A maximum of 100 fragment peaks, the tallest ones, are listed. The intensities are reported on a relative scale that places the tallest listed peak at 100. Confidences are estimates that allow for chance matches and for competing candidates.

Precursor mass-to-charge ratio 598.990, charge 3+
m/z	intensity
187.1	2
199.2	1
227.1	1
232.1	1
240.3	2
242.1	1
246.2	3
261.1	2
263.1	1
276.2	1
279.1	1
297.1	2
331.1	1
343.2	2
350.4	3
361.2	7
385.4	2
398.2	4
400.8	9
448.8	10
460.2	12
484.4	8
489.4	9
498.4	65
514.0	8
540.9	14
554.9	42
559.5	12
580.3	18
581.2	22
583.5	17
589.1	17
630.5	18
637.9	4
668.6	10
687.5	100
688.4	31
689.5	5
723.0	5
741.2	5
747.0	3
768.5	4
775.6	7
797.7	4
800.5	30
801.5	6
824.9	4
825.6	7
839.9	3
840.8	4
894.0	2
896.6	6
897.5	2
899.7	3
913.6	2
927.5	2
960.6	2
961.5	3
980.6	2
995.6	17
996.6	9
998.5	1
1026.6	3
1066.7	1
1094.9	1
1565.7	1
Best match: [+57.0215]-GSIGHVC[+57.0215]QVIGAVVDVK
Estimated confidence: 0.30
Close rivals: GSIGH[+57.0215]VC[+57.0215]QVIGAVVDVK - 0.30
Precursor neutral mass: 1793.948 Da
Fragment ions (top candidate):
246.2  y2
361.2  y3
460.2  y4
559.5  y5
630.5  y6
687.5  y7
800.5  y8
400.8  y8^2
899.7  y9
741.2  y14^2
797.7  y15^2
768.5  b7
896.6  b8
448.8  b8^2
995.6  b9
498.4  b9^2
554.9  b10^2
583.5  b11^2
668.6  b13^2
775.6  b15^2
824.9  b16^2
297.1  b3-18
489.4  b9-18^2
580.3  a6
688.4  y7 13C
801.5  y8 13C
897.5  b8 13C
996.6  b9 13C

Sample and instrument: The sample under study is from Populus tremula x Populus alba. The study asks whether poplar LYM2 paralogs and PcLYM2-2 splice variants are made as proteins and bind chitin. Leaf protein extracts of soil-grown grey poplar were enriched on chitin magnetic beads, and the pull-downs were separated by SDS-PAGE, digested in-gel and analysed by LC-MS/MS; there is no control group. Experimental condition: strain: INRA 717-1B4; material: leaf; extract: chitin bead affinity pull-down, SDS-PAGE gel slice in-gel tryptic digest. The protein sample was treated with trypsin for digestion. The experiment used LTQ Orbitrap Velos as its mass spectrometer. Low-resolution MS/MS; allow 0.5 m/z on fragment masses.